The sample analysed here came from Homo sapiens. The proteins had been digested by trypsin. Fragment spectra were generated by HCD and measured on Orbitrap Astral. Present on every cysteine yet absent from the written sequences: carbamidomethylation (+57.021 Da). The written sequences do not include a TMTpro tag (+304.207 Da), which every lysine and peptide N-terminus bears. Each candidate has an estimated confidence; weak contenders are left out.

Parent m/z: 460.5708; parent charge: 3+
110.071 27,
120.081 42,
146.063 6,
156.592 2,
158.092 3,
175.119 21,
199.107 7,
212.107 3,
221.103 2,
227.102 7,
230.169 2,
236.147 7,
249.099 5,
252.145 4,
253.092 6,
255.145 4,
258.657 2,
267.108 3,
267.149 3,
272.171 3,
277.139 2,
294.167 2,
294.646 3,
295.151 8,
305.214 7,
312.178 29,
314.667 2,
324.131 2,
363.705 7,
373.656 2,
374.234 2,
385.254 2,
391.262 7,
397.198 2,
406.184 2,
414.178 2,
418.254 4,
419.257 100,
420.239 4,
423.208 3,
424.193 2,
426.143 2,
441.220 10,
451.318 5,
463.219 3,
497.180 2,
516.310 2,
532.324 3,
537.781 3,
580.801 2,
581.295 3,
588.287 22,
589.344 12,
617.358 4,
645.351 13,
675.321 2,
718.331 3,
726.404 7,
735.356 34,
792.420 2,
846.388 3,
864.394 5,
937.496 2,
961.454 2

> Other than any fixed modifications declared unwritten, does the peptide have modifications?
Nope.

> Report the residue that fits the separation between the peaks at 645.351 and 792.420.
For a gap of 147.069, the match is phenylalanine (F), with residue mass 147.068.

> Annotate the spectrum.
175.119 y1 | 312.178 y2 | 156.592 y2++ | 441.220 y3 | 588.287 y4 | 294.646 y4++ | 735.356 y5 | 864.394 y6 | 961.454 y7 | 419.257 b1 | 516.310 b2 | 645.351 b3 | 792.420 b4 | 158.092 y1-NH3 | 294.167 y2-H2O | 295.151 y2-NH3 | 423.208 y3-H2O | 424.193 y3-NH3 | 212.107 y3-H2O++ | 718.331 y5-NH3 | 846.388 y6-H2O | 391.262 a1 | 617.358 a3 | 199.107 internal PE-CO | 227.102 internal PE | 249.099 internal EH-H2O | 267.108 internal EH | 414.178 internal FEH | 110.071 H immonium | 120.081 F immonium | 305.214 intact tag

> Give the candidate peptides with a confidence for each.
- NPEFFEHR (secure, 99%)

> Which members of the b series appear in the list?
b1, b2, b3 and b4.

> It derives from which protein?
Bifunctional 3'-phosphoadenosine 5'-phosphosulfate synthase 1 (PAPSS1, O43252), residues 340 to 347.